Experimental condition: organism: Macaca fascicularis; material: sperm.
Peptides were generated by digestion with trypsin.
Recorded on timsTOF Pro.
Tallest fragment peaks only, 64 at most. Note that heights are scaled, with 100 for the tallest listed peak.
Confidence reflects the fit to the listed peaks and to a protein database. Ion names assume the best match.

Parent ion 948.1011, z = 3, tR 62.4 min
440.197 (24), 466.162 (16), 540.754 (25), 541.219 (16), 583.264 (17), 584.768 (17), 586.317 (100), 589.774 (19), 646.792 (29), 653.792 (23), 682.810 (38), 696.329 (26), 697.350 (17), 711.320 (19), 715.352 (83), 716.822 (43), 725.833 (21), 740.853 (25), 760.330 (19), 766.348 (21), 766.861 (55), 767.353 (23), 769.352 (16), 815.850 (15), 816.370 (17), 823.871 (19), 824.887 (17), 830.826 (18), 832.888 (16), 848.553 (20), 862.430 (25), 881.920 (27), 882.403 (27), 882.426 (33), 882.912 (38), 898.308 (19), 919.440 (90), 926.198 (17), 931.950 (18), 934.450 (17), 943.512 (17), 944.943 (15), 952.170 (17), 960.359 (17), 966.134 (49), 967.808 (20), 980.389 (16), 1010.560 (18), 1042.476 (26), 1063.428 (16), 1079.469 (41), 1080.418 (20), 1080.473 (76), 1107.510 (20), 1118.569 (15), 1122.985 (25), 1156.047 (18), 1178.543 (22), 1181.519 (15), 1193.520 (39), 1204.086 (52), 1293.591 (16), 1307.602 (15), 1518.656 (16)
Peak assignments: 586.317 y5; 715.352 y6; 862.430 y7; 919.440 y8; 1079.469 y9; 1178.543 y10; 589.774 y10^2; 646.792 y11^2; 696.329 y12^2; 824.887 y15^2; 1080.418 b10; 1193.520 b11; 697.350 y6-H2O; 1518.656 y14-NH3; 816.370 y15-NH3^2; 1063.428 b10-NH3; 1080.473 y9 M+1
Proposed peptide: ILASSC[Carbamidomethyl]C[Carbamidomethyl]SSNILGSVNVC[Carbamidomethyl]GFEPDQVK picked at isotope +1 [0.80] or ILASSC[Carbamidomethyl]C[Carbamidomethyl]SSNILGSVN[Deamidated]VC[Carbamidomethyl]GFEPDQVK [0.05]